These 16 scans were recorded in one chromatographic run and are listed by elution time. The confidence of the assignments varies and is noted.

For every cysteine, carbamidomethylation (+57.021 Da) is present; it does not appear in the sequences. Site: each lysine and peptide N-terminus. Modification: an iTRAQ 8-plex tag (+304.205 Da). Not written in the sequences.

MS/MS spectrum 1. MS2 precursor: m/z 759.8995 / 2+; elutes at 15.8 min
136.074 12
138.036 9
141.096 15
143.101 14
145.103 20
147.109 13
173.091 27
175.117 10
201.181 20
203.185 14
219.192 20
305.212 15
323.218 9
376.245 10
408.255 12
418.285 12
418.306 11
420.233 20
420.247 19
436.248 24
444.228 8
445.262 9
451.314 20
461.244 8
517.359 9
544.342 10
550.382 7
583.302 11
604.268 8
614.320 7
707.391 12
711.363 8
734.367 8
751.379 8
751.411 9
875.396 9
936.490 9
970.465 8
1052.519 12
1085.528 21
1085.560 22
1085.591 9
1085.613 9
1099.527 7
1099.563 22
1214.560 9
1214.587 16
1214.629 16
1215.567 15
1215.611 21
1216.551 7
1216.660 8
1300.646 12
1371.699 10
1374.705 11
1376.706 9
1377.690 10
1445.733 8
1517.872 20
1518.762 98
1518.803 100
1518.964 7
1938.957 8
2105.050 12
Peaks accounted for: 175.117 (y1), 461.244 (y4), 707.391 (y6), 936.490 (y8), 1099.563 (y9), 420.233 (b1), 583.302 (b2), 711.363 (b3), 444.228 (y4-NH3), 751.379 (p-NH3^2), 136.074 (imm(Y)), 305.212 (intact tag)
Best candidate: DYQTFVNTAR, 90%
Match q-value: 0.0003

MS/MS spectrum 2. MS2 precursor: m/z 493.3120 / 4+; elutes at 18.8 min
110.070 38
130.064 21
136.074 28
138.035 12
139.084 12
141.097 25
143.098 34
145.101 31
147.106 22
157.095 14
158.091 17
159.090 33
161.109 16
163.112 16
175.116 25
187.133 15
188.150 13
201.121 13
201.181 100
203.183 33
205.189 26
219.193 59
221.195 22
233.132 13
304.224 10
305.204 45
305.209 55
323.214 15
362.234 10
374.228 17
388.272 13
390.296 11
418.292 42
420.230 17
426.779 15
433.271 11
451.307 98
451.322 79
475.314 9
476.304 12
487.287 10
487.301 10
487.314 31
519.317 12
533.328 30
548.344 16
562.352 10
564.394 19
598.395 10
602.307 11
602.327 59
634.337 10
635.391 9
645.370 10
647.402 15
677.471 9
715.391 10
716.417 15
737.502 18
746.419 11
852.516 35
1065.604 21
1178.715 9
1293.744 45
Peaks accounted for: 451.322 (y1), 564.394 (y2), 677.471 (y3), 737.502 (b1), 852.516 (b2), 426.779 (b2^2), 476.304 (b3^2), 533.328 (b4^2), 1178.715 (b5), 1293.744 (b6), 305.209 (intact tag)
Best candidate: KDVNLDLIK, 90%
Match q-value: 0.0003

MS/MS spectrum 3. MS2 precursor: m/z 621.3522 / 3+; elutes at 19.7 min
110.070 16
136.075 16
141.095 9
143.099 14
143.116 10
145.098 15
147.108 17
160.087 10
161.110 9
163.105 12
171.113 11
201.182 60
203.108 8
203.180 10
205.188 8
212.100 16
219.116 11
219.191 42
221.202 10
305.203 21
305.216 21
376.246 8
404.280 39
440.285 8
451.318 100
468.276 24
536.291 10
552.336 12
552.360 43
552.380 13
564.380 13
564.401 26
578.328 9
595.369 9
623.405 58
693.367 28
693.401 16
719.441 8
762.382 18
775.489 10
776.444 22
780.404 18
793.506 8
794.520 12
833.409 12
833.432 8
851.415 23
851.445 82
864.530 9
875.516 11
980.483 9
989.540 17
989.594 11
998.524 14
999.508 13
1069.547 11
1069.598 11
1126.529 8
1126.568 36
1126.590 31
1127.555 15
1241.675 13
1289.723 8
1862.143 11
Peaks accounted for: 451.318 (y1), 552.360 (y2), 623.405 (y3), 793.506 (y5), 864.530 (y6), 404.280 (b1), 693.367 (b4), 780.404 (b5), 851.445 (b6), 998.524 (b7), 1069.547 (b8), 1126.568 (b9), 775.489 (y5-H2O), 762.382 (b5-H2O), 833.432 (b6-H2O), 980.483 (b7-H2O), 143.116 (GI-CO internal), 171.113 (GI internal)
Best candidate: VSSDSAFAGIATK, 99%
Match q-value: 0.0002

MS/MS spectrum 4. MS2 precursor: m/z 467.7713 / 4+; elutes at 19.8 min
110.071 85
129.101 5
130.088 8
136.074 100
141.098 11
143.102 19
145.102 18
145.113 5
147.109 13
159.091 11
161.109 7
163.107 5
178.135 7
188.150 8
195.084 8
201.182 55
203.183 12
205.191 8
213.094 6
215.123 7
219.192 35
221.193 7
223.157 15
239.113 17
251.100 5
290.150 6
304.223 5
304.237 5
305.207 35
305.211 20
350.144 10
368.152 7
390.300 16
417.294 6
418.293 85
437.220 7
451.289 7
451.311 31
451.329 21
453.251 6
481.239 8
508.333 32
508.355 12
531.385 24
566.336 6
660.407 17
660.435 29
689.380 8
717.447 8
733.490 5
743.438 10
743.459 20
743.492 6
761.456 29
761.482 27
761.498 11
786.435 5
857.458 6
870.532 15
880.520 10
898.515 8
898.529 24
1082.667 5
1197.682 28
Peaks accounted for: 451.311 (y1), 508.333 (y2), 786.435 (y4), 857.458 (y5), 418.293 (b1), 531.385 (b2), 660.435 (b3), 761.482 (b4), 898.529 (b5), 1082.667 (b7), 1197.682 (b8), 743.459 (b4-H2O), 880.520 (b5-H2O), 390.300 (a1), 239.113 (TH internal), 481.239 (IETH internal), 110.071 (imm(H)), 136.074 (imm(Y)), 305.211 (intact tag)
Best candidate: LIETHIADYGK, 99%
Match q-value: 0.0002

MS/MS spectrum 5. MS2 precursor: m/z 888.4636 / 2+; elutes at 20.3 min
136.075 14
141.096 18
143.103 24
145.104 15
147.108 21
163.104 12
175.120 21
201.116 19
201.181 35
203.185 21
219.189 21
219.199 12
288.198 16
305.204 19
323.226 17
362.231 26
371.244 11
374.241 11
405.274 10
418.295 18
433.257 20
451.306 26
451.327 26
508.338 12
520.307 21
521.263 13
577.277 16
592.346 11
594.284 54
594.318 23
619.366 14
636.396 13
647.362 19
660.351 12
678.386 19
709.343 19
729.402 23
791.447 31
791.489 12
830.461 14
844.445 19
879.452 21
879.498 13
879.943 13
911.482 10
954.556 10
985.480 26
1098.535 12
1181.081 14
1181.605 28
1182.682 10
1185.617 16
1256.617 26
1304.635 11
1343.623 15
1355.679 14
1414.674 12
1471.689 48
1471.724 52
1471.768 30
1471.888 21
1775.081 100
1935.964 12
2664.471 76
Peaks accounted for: 175.120 (y1), 594.284 (y5), 985.480 (y8), 1098.535 (y9), 1256.617 (y11), 1343.623 (y12), 1414.674 (y13), 362.231 (b1), 520.307 (b3), 791.447 (b6), 577.277 (y5-NH3), 660.351 (b5-H2O), 405.274 (a2), 879.452 (p-H2O^2), 879.943 (p-NH3^2), 136.075 (imm(Y))
Best candidate: GASASIYLDNAAYR, 45%; GASASIYIDNAAYR, 45%
The sequence fits with Ile and with Leu.

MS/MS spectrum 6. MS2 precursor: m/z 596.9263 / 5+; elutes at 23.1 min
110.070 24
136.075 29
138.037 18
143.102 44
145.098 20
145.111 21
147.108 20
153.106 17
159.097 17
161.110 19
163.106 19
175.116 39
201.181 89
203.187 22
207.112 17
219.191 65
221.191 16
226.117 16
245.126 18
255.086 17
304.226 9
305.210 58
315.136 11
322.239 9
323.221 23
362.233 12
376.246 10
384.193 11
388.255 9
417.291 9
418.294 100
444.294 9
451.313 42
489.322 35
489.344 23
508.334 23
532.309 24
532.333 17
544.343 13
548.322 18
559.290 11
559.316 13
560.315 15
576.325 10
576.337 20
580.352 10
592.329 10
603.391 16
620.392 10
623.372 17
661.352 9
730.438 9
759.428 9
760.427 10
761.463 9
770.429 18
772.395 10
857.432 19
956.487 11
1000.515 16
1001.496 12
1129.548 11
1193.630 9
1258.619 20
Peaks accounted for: 451.313 (y1), 508.334 (y2), 623.372 (y3), 770.429 (y4), 956.487 (y6), 418.294 (b1), 489.322 (b2), 759.428 (b5-H2O), 305.210 (intact tag)
Best candidate: LANSSFSDLQKPQGEFDGK, 90%
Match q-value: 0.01

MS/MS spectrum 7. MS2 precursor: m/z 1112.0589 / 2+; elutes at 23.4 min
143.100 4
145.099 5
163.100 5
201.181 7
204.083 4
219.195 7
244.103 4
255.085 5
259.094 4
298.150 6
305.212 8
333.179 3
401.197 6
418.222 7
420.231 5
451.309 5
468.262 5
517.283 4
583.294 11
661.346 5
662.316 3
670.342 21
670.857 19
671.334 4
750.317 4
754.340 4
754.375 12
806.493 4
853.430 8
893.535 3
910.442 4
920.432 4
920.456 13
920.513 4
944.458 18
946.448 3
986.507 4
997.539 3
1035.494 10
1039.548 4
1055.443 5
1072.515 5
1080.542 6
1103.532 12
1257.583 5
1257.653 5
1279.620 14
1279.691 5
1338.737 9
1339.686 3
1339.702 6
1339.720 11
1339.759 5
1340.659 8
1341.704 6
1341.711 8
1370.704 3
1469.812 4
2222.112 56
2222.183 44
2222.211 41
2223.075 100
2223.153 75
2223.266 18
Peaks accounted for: 517.283 (y5), 944.458 (y9), 1072.515 (y10), 1257.583 (y12), 1370.704 (y13), 583.294 (b2), 754.375 (b4), 853.430 (b5), 1080.542 (b7), 1103.532 (p-NH3^2), 305.212 (intact tag)
Best candidate: YDGNVINAQPWGSGGEVR, 90%
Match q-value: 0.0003

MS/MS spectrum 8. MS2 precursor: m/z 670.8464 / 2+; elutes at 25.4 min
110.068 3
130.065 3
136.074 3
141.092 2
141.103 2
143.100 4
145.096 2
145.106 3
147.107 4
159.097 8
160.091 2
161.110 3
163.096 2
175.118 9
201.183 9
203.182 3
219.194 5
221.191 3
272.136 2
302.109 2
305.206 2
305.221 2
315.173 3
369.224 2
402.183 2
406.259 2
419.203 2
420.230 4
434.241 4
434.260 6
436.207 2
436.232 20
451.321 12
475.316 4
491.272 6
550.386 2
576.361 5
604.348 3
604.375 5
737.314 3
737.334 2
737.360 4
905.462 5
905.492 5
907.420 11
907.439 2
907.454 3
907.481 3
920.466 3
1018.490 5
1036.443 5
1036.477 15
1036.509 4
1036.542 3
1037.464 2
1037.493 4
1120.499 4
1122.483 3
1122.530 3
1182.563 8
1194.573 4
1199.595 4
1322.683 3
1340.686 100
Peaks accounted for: 175.118 (y1), 436.232 (y3), 737.334 (y5), 907.439 (y7), 434.260 (b1), 491.272 (b2), 905.462 (b5), 272.136 (y2-NH3), 419.203 (y3-NH3), 406.259 (a1), 576.361 (a3), 1340.686 (p)
Best candidate: EGIWDFNR, 98%
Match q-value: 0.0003

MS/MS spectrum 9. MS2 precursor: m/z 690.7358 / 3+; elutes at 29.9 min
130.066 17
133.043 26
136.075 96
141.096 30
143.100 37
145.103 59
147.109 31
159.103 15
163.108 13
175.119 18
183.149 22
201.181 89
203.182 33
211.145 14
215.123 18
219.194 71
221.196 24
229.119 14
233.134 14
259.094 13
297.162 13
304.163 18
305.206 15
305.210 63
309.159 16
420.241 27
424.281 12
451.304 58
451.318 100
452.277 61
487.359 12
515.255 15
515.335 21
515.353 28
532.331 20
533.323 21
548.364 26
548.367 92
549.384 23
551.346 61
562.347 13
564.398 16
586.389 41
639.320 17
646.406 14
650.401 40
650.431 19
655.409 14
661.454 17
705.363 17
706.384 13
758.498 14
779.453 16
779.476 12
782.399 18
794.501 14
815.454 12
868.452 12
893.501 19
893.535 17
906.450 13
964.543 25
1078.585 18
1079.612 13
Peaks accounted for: 451.318 (y1), 564.398 (y2), 794.501 (y4), 452.277 (b1), 551.346 (b2), 779.453 (b4), 893.501 (b5), 964.543 (b6), 1078.585 (b7), 424.281 (a1), 305.210 (intact tag)
Best candidate: FVVENANVVETIK, 99%
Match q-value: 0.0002

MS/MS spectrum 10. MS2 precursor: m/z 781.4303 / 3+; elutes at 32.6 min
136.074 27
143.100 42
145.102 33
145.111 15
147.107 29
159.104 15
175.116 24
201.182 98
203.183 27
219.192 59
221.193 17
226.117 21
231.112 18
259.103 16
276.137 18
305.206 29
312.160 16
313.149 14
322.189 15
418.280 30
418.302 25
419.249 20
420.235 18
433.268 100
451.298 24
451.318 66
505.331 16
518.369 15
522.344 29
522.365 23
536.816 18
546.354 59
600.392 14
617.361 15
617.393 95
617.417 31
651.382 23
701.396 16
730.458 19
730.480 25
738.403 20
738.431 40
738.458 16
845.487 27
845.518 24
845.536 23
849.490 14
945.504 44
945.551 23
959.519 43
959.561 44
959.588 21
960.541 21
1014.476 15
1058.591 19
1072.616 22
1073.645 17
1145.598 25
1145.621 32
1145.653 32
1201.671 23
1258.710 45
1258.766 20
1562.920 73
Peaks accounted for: 451.318 (y1), 522.365 (y2), 738.431 (y4), 433.268 (b1), 546.354 (b2), 617.393 (b3), 730.480 (b4), 845.518 (b5), 959.561 (b6), 1072.616 (b7), 1201.671 (b8), 505.331 (y2-NH3), 518.369 (a2)
Best candidate: QLALDNLEQFQSEAK, 99%
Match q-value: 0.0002

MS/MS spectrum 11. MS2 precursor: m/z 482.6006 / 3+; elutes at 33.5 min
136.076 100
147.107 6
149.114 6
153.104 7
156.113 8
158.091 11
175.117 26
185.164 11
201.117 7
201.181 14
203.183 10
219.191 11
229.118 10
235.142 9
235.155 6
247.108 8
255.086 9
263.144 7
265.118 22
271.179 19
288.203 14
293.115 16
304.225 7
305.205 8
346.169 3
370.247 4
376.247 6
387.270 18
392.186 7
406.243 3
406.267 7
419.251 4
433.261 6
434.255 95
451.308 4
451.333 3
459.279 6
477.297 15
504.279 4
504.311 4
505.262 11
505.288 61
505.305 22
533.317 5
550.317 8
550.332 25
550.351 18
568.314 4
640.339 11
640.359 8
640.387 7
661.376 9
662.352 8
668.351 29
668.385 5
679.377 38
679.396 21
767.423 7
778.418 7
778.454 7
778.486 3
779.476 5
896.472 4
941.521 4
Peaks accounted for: 175.117 (y1), 288.203 (y2), 387.270 (y3), 550.332 (y4), 679.377 (y5), 778.454 (y6), 941.521 (y7), 434.255 (b1), 505.288 (b2), 668.351 (b3), 767.423 (b4), 896.472 (b5), 158.091 (y1-NH3), 271.179 (y2-NH3), 370.247 (y3-NH3), 533.317 (y4-NH3), 661.376 (y5-H2O), 662.352 (y5-NH3), 406.267 (a1), 477.297 (a2), 640.359 (a3), 229.118 (VE internal), 265.118 (EY-CO internal), 293.115 (EY internal), 505.262 (EYVL internal), 136.076 (imm(Y))
Best candidate: EAYVEYVLR, 99%
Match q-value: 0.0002

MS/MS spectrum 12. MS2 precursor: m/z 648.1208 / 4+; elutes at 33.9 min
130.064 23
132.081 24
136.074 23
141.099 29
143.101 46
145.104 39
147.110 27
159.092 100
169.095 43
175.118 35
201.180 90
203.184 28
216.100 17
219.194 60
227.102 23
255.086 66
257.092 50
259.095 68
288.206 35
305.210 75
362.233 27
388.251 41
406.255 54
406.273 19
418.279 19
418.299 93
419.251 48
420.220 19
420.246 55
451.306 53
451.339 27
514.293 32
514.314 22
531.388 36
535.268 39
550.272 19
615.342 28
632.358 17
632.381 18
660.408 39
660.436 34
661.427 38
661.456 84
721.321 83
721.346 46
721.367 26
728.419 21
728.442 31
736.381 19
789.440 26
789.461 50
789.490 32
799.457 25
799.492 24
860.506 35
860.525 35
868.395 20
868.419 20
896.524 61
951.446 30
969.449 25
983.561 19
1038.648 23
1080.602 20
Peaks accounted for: 661.456 (y3), 420.246 (b1), 535.268 (b2), 721.321 (b4), 868.395 (b5), 969.449 (b6), 951.446 (b6-H2O), 159.092 (imm(W)), 305.210 (intact tag)
Best candidate: DDADFTWEIVKPLK, 90%
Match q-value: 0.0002

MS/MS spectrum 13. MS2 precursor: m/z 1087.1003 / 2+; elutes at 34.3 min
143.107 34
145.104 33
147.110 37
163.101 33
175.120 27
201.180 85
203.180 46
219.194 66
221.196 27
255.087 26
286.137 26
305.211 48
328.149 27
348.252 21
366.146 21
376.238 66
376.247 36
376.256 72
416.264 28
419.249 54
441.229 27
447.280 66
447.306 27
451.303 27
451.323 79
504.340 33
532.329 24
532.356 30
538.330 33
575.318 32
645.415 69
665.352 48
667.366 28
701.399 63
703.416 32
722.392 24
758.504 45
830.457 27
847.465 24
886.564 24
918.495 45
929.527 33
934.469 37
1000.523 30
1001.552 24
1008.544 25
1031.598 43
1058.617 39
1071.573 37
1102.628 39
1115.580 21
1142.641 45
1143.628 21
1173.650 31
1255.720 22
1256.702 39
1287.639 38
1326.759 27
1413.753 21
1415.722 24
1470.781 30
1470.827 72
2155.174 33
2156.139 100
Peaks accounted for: 175.120 (y1), 416.264 (y3), 701.399 (y6), 1000.523 (y9), 1071.573 (y10), 1255.720 (y12), 1326.759 (y13), 1413.753 (y14), 1470.781 (y15), 376.247 (b1), 447.280 (b2), 703.416 (b4), 847.465 (b6), 918.495 (b7), 1031.598 (b8), 1102.628 (b9), 1173.650 (b10), 348.252 (a1), 305.211 (intact tag)
Best candidate: AAQQGSAIAAAVEGVELQR, 99%
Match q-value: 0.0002

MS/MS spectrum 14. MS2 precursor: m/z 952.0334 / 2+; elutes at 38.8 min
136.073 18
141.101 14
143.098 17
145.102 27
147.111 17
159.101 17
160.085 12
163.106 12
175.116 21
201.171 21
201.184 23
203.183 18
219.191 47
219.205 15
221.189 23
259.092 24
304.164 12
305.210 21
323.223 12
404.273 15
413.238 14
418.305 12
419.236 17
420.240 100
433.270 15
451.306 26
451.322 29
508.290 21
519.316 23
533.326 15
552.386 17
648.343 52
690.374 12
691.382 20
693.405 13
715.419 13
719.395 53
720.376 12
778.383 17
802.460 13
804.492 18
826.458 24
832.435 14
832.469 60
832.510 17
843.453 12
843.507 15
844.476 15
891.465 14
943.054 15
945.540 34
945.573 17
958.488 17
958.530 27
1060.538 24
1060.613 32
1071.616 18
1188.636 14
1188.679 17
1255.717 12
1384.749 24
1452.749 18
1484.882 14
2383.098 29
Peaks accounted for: 451.322 (y1), 715.419 (y3), 958.530 (y5), 1071.616 (y6), 1255.717 (y8), 1384.749 (y9), 420.240 (b1), 519.316 (b2), 648.343 (b3), 719.395 (b4), 832.469 (b5), 945.540 (b6), 1188.636 (b8), 1452.749 (b10), 826.458 (y4-NH3), 413.238 (VEAL internal), 136.073 (imm(Y)), 305.210 (intact tag)
Best candidate: DVEALIDQYTK, 99%
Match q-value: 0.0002

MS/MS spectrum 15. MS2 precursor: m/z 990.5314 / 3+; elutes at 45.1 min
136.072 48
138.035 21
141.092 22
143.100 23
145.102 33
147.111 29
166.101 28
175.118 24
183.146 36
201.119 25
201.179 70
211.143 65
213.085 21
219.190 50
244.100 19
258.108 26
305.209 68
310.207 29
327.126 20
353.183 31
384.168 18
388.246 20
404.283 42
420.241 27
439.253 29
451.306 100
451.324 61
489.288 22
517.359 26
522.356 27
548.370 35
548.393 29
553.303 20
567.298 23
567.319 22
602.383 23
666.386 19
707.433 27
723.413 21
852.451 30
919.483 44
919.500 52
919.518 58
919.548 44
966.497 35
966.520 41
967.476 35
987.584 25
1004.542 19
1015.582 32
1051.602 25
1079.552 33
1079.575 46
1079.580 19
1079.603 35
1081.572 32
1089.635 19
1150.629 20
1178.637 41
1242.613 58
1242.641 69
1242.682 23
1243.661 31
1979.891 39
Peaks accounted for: 451.324 (y1), 522.356 (y2), 707.433 (y4), 919.518 (y6), 553.303 (b2), 666.386 (b3), 723.413 (b4), 852.451 (b5), 966.497 (b6), 1079.575 (b7), 1242.641 (b8), 602.383 (b3-CH4SO), 1015.582 (b7-CH4SO)
Best candidate: TM[Oxidation]LGENLYPLVEQLEPDNAAK, 99%
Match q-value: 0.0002

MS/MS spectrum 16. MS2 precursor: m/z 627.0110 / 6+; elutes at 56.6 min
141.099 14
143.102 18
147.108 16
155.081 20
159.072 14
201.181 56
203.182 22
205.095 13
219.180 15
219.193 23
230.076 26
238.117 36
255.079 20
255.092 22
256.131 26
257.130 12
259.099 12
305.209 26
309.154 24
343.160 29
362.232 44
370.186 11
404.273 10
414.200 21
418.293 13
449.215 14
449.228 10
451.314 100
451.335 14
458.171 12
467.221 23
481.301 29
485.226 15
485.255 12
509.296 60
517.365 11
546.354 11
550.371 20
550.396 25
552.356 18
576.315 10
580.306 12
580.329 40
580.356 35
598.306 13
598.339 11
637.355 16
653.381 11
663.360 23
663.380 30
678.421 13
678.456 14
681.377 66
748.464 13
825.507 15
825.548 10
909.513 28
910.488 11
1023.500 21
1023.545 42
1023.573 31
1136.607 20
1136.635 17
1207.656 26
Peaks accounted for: 451.314 (y1), 550.396 (y2), 678.456 (y4), 825.507 (y5), 663.380 (y11^2), 362.232 (b1), 509.296 (b2), 580.329 (b3), 681.377 (b4), 909.513 (b6), 1023.545 (b7), 1136.635 (b8), 1207.656 (b9), 910.488 (y17-H2O^2), 481.301 (a2), 343.160 (IDN internal), 305.209 (intact tag)
Best candidate: GFATIDNLALVNVEGTGMAGVPGTASAIFGAVK, 90%
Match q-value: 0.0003

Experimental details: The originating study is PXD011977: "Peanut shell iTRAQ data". The sample under study is from Arachis hypogaea. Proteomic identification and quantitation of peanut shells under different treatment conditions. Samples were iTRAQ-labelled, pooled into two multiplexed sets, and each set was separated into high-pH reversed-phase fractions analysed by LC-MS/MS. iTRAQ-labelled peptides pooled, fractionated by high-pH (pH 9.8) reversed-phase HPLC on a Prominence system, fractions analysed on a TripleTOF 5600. The proteins had been digested by trypsin. Instrument of acquisition: TripleTOF 5600.